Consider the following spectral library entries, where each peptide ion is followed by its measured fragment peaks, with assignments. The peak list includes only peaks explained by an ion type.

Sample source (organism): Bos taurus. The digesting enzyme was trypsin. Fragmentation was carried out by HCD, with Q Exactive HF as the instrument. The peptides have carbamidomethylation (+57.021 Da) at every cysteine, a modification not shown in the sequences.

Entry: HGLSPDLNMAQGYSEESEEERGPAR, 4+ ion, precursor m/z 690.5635
175.119 16 y1
195.088 7 b2
201.123 9 int LS
228.134 12 int LN
377.194 12 b4-H2O
395.202 15 b4
400.230 10 y4
483.226 10 b9++
607.286 51 b6
644.795 8 y11++
685.369 8 y6
688.302 13 y12++
688.806 14 y12++ iso1
720.371 32 b7
769.839 12 y13++
798.350 49 y14++
817.385 8 b8-NH3
834.409 100 b8
853.863 21 y15-NH3++
862.376 33 y15++
897.895 29 y16++
965.446 17 b9
1036.479 13 b10
Conf.: very strong, 99%